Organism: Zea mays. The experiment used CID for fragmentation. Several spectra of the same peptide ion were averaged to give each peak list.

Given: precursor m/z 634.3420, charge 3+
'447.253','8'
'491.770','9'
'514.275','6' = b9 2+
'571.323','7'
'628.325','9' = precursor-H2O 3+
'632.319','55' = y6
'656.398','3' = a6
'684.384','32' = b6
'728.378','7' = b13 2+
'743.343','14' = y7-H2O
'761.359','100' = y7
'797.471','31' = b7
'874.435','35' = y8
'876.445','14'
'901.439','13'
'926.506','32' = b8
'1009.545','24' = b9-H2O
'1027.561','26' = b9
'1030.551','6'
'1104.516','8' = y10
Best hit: KDLVEVLETLEGELADK
Est. probability: 0.90
Modified residues: none; Theoretical neutral mass: 1900.0041 Da; Intensity explained: 87%; Bond coverage: 7 of 16